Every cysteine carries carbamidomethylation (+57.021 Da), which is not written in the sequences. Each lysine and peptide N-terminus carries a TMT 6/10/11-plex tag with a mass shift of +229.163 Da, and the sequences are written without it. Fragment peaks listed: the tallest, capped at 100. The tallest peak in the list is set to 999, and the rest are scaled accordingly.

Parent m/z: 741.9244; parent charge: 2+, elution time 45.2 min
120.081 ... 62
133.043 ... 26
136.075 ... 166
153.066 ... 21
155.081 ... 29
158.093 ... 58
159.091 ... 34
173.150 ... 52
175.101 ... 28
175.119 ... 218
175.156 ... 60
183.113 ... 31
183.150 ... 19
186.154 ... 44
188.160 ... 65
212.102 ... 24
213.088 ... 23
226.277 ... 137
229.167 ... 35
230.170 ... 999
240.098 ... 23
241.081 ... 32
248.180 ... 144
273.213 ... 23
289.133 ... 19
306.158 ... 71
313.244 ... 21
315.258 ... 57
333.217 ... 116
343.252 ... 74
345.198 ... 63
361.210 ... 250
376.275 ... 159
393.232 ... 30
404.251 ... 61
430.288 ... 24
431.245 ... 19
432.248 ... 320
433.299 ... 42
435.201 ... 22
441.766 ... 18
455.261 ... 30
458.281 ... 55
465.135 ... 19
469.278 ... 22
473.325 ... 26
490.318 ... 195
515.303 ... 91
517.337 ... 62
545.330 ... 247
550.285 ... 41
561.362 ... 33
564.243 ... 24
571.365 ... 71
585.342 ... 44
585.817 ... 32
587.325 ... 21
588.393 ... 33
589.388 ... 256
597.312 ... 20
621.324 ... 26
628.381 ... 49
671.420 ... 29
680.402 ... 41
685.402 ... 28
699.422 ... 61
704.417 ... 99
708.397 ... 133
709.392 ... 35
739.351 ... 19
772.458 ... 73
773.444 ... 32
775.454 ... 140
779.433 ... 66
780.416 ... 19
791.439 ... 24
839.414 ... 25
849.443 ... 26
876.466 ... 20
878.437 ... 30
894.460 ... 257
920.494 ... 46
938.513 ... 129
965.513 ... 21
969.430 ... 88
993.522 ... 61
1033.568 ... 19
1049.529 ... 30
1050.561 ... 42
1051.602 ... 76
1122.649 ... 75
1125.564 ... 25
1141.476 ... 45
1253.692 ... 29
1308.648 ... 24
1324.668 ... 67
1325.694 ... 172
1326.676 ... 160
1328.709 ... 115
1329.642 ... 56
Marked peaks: 376.275 -> y1 +K, 433.299 -> y2 +G, 490.318 -> y3 +G, 589.388 -> y4 +V, 704.417 -> y5 +D, 775.454 -> y6 +A, 938.513 -> y7 +Y, 1051.602 -> y8 +L, 1122.649 -> y9 +A, 361.210 -> b1 +M, 432.248 -> b2 +A, 545.330 -> b3 +L, 708.397 -> b4 +Y, 779.433 -> b5 +A, 894.460 -> b6 +D, 993.522 -> b7 +V, 1050.561 -> b8 +G, 920.494 -> y7-H2O, 333.217 -> a1, 404.251 -> a2, 517.337 -> a3, 680.402 -> a4, 136.075 -> imm Y, 230.170 -> intact tag
Suggested sequence: MALYADVGGK
Est. probability: 99%
Formula: C61[13C]8H113N13[15N]2O18S; Theoretical neutral mass: 1481.8318 Da; Precursor error: +1.7 ppm; Bond coverage: 9 of 9; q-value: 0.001; Protein: Translocon-associated protein subunit delta (SSR4, P51571); Location: 64-73; Termini: one end was not made by the enzyme; Order taken from the database: none

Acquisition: Organism of origin: Homo sapiens. Protein cleavage by trypsin. Spectra were recorded on Orbitrap Fusion using HCD fragmentation.